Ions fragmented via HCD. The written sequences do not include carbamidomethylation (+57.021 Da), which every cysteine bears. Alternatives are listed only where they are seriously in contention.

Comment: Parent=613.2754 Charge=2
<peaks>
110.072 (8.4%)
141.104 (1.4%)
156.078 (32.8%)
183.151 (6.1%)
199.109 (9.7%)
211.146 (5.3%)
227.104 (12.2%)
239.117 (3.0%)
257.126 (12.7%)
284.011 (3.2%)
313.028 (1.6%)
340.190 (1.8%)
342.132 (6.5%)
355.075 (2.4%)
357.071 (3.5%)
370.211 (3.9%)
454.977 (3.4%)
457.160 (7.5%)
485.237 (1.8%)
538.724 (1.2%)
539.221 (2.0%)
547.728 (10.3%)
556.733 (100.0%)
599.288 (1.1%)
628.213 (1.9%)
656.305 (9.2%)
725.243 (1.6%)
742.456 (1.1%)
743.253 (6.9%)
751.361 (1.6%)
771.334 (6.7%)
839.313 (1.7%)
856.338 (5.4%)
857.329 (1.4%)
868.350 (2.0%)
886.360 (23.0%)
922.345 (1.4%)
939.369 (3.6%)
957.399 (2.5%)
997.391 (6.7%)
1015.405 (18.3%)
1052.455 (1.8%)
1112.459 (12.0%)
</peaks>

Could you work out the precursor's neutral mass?
That works out to 1224.536 Da: (m/z − 1.00728) × 2.

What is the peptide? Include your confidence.
- IPEDDGNDLTH - 99%

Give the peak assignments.
110.072	immonium H
156.078	y1
183.151	a2
199.109	internal-PE-CO
211.146	b2
227.104	internal-PE
239.117	y2-H2O
257.126	y2
340.190	b3
342.132	internal-PED
370.211	y3
457.160	internal-PEDD
485.237	y4
547.728	y10-H2O 2+
556.733	y10 2+
599.288	y5
656.305	y6
771.334	y7
839.313	b8-NH3
856.338	b8
868.350	y8-H2O
886.360	y8
997.391	y9-H2O
1015.405	y9
1052.455	b10-H2O
1112.459	y10

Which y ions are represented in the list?
y1, y2, y3, y4, y5, y6, y7, y8, y9 and y10.

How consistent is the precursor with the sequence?
Calculated m/z: 613.2702; error: +8.5 ppm.